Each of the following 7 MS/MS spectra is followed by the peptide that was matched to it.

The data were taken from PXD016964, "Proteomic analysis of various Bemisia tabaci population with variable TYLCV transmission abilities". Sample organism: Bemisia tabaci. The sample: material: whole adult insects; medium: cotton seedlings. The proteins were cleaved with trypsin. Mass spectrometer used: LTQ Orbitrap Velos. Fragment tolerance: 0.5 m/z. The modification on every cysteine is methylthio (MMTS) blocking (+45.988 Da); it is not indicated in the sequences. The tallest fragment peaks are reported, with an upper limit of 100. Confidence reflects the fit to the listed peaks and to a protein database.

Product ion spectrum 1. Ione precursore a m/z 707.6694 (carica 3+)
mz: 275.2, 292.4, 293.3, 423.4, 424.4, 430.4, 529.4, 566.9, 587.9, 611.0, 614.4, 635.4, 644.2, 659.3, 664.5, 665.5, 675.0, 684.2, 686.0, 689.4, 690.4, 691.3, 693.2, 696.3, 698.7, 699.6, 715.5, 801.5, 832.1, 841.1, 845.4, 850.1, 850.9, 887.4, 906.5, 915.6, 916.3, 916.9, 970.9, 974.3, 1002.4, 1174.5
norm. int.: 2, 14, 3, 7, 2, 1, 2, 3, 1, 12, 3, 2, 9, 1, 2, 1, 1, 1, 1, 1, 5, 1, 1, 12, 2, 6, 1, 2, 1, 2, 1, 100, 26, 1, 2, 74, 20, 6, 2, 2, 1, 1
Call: YQMPGDTTPKPGPGAYSPEK
ID confidence: very likely, 90%
Modifications: none; Calculated mass: 2119.9885 Da; Protein's organism: Bemisia tabaci; Neutral mass: 2119.986 Da
Labelled peaks: 850.1 = y_17^2+; 915.6 = y_18^2+; 292.4 = b_2; 611.0 = y_18^3+; 423.4 = b_3; 614.4 = y_12^2+; 566.9 = y_17^3+; 424.4 = b_3 13C; 275.2 = b_2-NH3; 841.1 = y_17-H2O^2+; 801.5 = y_16^2+

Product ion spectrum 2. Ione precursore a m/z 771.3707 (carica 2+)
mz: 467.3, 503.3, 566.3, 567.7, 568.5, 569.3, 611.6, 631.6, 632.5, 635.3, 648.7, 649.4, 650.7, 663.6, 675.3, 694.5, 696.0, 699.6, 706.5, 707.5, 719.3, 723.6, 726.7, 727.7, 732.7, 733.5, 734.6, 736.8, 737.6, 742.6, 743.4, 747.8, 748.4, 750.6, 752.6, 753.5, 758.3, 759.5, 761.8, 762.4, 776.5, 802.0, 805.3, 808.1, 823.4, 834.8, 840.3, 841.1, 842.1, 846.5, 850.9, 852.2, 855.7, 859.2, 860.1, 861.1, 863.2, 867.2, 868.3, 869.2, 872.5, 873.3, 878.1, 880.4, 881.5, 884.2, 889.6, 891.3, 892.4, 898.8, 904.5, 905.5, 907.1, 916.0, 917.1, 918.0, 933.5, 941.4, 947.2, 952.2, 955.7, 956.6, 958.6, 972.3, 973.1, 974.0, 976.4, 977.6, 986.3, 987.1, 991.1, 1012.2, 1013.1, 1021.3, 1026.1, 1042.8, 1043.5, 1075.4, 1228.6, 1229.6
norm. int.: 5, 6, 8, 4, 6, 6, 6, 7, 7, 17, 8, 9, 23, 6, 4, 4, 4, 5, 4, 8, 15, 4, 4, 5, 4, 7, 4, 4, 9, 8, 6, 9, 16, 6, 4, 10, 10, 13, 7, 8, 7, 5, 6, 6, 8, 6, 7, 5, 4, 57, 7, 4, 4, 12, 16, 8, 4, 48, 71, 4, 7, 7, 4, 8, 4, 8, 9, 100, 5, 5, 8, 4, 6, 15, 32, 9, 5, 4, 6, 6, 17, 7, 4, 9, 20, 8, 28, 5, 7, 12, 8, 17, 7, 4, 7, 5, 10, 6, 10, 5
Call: GFCLVSLGSEQSIR
ID confidence: very likely, 90%
Modifications: only the fixed ones; Calculated mass: 1540.7378 Da; Protein's organism: Bemisia tabaci; Neutral mass: 1540.727 Da
Labelled peaks: 976.4 = y_9; 635.3 = b_6-H2O; 748.4 = b_7-H2O; 719.3 = y_6; 758.3 = y_7-H2O; 889.6 = y_8; 823.4 = b_8; 566.3 = b_5; 872.5 = y_8-NH3; 776.5 = y_7; 503.3 = y_4; 958.6 = y_9-H2O

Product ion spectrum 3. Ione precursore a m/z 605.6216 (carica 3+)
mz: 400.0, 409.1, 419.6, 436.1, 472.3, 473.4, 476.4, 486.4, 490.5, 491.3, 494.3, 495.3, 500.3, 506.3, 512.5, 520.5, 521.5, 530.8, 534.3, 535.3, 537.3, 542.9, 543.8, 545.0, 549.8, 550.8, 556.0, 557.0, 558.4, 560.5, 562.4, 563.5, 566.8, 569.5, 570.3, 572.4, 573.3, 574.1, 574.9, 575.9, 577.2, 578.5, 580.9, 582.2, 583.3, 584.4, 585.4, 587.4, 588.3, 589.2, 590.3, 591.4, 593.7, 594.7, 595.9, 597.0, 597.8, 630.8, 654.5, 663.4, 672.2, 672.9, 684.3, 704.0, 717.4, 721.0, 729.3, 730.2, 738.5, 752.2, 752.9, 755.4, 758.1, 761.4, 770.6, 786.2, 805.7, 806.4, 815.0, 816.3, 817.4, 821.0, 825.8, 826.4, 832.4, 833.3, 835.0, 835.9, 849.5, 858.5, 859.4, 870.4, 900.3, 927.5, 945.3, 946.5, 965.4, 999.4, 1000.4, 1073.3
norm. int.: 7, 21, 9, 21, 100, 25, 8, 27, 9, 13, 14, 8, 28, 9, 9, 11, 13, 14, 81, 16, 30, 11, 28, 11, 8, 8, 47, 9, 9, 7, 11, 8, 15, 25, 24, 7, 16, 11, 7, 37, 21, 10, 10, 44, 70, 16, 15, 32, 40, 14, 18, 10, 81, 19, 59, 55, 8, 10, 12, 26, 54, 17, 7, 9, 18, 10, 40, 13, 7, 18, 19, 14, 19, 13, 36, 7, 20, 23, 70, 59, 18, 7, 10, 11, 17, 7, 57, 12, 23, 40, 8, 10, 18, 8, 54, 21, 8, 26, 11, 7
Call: VSGLHSSSDESEQPVEK
ID confidence: very likely, 90%
Modifications: none; Calculated mass: 1813.8330 Da; Protein's organism: Bemisia tabaci; Neutral mass: 1813.843 Da
Labelled peaks: 472.3 = y_4; 815.0 = y_15^2+; 816.3 = y_7; 835.0 = b_16^2+; 945.3 = y_8; 672.2 = b_13^2+; 729.3 = y_6; 858.5 = y_16^2+; 770.6 = b_15^2+; 543.8 = b_11^2+ or y_15^3+; 500.3 = b_10^2+; 999.4 = b_10; 946.5 = y_8 13C; 817.4 = y_7 13C; 494.3 = b_5; 530.8 = y_9^2+; 755.4 = b_8; 730.2 = y_6 13C; 1000.4 = b_10 13C; 721.0 = b_14^2+ or y_13-H2O^2+; 870.4 = b_9; 786.2 = y_14^2+

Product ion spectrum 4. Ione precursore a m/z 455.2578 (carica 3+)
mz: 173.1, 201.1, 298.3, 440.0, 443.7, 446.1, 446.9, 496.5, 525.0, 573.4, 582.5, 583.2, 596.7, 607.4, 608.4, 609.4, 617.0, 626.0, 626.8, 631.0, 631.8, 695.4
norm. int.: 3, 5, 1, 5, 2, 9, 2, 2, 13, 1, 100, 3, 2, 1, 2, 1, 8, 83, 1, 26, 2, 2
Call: LSDGLFLEVSKR
ID confidence: very likely, 90%
Modifications: none; Calculated mass: 1362.7507 Da; Protein's organism: Bemisia tabaci; Neutral mass: 1362.752 Da
Labelled peaks: 582.5 = y_10^2+; 626.0 = y_11^2+; 525.0 = y_9^2+; 617.0 = y_11-H2O^2+; 201.1 = b_2; 440.0 = y_7^2+; 173.1 = a_2

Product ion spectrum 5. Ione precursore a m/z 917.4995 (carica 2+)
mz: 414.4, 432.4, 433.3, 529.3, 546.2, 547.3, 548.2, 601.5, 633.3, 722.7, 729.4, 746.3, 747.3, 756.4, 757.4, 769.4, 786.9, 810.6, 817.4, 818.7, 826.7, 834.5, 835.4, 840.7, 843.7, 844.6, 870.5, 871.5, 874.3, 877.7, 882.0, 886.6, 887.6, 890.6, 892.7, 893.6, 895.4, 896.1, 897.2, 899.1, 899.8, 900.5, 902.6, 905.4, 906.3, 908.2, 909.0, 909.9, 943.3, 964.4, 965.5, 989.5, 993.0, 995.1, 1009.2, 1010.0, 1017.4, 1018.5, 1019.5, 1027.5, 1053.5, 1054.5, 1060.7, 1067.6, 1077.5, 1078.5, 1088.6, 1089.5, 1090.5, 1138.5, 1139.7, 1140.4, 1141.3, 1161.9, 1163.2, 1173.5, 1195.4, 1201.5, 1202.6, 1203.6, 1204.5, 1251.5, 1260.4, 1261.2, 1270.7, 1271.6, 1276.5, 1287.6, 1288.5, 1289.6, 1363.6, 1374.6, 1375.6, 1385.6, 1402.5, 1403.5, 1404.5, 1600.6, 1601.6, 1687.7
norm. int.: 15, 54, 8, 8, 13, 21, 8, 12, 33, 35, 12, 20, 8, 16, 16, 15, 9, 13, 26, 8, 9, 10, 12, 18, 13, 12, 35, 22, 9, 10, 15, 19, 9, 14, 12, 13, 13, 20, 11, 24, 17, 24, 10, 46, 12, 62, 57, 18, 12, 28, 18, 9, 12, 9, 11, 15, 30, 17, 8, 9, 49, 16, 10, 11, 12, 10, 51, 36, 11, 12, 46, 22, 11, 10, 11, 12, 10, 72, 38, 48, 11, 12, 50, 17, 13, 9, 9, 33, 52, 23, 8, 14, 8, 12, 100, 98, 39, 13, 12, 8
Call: FNERPIIFALSNPTSK
ID confidence: near certain, 99%
Modifications: none; Calculated mass: 1832.9785 Da; Protein's organism: Bemisia tabaci; Neutral mass: 1832.984 Da
Labelled peaks: 1402.5 = b_12; 1403.5 = b_12 13C; 1201.5 = b_10; 908.2 = precursor-H2O^2+; 432.4 = y_4; 1288.5 = b_11; 1088.6 = b_9; 1202.6 = b_10 13C; 1089.5 = b_9 13C; 870.5 = b_7; 722.7 = y_13^2+; 633.3 = y_6; 1287.6 = y_12; 1017.4 = b_8; 964.4 = y_9; 817.4 = y_8; 1289.6 = b_11 13C; 871.5 = b_7 13C; 547.3 = b_4; 746.3 = y_7; 965.5 = y_9 13C; 1018.5 = b_8 13C; 757.4 = b_6; 1600.6 = b_14; 1270.7 = b_11-H2O or y_12-NH3; 546.2 = y_5; 1077.5 = y_10; 1173.5 = y_11-NH3 or a_10; 1601.6 = b_14 13C; 1385.6 = b_12-NH3; 1078.5 = y_10 13C; 786.9 = y_14^2+; 1687.7 = b_15; 747.3 = y_7 13C; 433.3 = y_4 13C; 548.2 = b_4 13C

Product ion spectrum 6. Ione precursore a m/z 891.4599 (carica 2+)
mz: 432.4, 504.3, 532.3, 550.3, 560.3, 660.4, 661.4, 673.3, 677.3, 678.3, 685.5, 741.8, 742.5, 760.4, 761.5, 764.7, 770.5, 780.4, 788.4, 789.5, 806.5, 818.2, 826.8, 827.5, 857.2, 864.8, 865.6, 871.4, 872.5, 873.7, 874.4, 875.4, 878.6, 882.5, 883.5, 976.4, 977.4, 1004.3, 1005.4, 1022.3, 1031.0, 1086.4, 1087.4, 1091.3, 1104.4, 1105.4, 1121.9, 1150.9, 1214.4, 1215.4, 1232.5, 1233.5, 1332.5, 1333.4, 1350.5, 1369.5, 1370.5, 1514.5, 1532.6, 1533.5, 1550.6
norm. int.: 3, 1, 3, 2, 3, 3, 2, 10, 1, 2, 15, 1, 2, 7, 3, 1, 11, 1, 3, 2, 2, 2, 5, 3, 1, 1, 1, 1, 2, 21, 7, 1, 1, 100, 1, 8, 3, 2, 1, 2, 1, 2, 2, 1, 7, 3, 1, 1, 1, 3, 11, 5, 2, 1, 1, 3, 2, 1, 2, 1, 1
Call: EIGLHQQSESLQSIGR
ID confidence: near certain, 99%
Modifications: none; Calculated mass: 1780.9068 Da; Protein's organism: Bemisia tabaci; Neutral mass: 1780.905 Da
Labelled peaks: 882.5 = precursor-H2O^2+; 685.5 = y_12^2+; 1232.5 = y_11; 770.5 = y_14^2+; 673.3 = y_6; 976.4 = y_9; 1104.4 = y_10; 760.4 = y_7; 1233.5 = y_11 13C; 826.8 = y_15^2+; 1105.4 = y_10 13C; 1215.4 = y_11-NH3; 532.3 = b_5-H2O; 761.5 = y_7 13C; 1369.5 = y_12; 660.4 = b_6-H2O; 788.4 = b_7-H2O; 432.4 = y_4; 560.3 = y_5; 977.4 = y_9 13C; 1087.4 = y_10-NH3; 1004.3 = b_9-H2O; 1332.5 = b_12-H2O; 806.5 = b_7; 1370.5 = y_12 13C; 661.4 = b_6-H2O 13C; 789.5 = b_7-H2O 13C; 1333.4 = b_12-H2O 13C

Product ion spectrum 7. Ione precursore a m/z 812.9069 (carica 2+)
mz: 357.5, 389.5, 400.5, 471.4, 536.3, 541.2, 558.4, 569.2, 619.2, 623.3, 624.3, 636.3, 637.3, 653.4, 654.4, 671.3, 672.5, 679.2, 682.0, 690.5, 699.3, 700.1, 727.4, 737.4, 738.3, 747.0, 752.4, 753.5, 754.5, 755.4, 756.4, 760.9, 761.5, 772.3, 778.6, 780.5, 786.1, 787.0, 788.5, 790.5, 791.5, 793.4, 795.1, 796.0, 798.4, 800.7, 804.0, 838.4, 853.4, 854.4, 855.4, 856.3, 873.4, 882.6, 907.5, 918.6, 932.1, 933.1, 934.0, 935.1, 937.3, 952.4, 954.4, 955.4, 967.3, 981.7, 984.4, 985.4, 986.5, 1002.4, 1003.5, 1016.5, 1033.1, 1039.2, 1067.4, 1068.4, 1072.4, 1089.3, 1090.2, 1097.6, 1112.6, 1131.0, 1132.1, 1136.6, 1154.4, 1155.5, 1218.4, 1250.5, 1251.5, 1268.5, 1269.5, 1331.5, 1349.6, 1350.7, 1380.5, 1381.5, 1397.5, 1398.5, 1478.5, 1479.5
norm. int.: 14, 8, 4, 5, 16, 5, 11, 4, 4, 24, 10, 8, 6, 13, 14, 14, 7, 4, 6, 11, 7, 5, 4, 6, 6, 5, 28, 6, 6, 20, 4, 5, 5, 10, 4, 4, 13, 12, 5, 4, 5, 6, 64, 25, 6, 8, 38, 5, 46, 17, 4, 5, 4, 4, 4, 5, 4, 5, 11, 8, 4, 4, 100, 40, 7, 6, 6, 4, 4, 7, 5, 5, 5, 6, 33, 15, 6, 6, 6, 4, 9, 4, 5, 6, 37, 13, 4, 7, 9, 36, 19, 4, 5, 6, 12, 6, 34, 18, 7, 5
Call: NLENSLTTESFLEK
ID confidence: near certain, 99%
Modifications: none; Calculated mass: 1623.7992 Da; Protein's organism: Bemisia tabaci; Neutral mass: 1623.799 Da
Labelled peaks: 954.4 = y_8; 853.4 = y_7; 955.4 = y_8 13C; 804.0 = precursor-H2O^2+; 1154.4 = y_10; 1268.5 = y_11; 1397.5 = y_12; 1067.4 = y_9; 752.4 = y_6; 623.3 = y_5; 1269.5 = y_11 13C; 1398.5 = y_12 13C; 854.4 = y_7 13C; 536.3 = y_4; 1068.4 = y_9 13C; 654.4 = b_6-NH3; 671.3 = b_6; 653.4 = b_6-H2O; 1155.5 = y_10 13C; 1380.5 = y_12-NH3; 558.4 = b_5; 690.5 = y_12-H2O^2+; 772.3 = b_7; 624.3 = y_5 13C; 1251.5 = y_11-NH3; 1002.4 = b_9; 672.5 = b_6 13C; 1250.5 = y_11-H2O; 699.3 = y_12^2+; 753.5 = y_6 13C; 984.4 = b_9-H2O; 1136.6 = y_10-H2O; 1072.4 = b_10-NH3; 1381.5 = y_12-NH3 13C; 856.3 = b_8-NH3; 541.2 = b_5-NH3; 1003.5 = b_9 13C; 1349.6 = b_12; 873.4 = b_8; 1331.5 = b_12-H2O